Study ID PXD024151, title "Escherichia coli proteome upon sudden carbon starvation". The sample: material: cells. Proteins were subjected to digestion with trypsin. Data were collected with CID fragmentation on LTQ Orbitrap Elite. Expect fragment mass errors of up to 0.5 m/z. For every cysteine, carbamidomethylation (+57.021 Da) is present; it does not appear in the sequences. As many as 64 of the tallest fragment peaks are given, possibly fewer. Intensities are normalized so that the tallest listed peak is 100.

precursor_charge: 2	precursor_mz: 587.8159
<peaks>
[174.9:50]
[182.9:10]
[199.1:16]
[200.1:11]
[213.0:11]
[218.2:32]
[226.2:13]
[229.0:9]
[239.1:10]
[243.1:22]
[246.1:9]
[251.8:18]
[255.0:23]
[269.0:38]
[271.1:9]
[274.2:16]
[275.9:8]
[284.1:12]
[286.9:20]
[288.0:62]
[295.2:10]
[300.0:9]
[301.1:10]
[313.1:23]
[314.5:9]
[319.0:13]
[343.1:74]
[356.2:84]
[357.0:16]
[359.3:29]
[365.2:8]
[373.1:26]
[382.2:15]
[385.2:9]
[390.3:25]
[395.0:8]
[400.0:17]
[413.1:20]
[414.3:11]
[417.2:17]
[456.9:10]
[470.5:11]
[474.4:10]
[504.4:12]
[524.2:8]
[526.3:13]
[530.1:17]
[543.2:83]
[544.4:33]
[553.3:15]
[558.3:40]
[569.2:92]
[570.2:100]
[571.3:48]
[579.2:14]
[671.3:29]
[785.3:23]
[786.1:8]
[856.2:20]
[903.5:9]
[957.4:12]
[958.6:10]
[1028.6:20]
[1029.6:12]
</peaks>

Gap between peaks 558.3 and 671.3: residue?
Between the peaks lies a gap of 113.0, matching leucine or isoleucine (L/I), for which the residue mass is 113.1.

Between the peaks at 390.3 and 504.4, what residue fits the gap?
The gap is 114.1, which matches asparagine (N), residue mass 114.0.

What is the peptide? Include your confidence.
DRSAQLNATAK
Match confidence: high

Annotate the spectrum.
| m/z | ion |
|---|---|
| 218.2 | y2 |
| 390.3 | y4 |
| 504.4 | y5 |
| 903.5 | y9 |
| 359.3 | b3 |
| 558.3 | b5 |
| 671.3 | b6 |
| 785.3 | b7 |
| 957.4 | b9 |
| 1028.6 | b10 |
| 255.0 | b2-NH3 |
| 413.1 | b4-NH3 |
| 579.2 | precursor-H2O²⁺ |
| 1029.6 | b10 iso1 |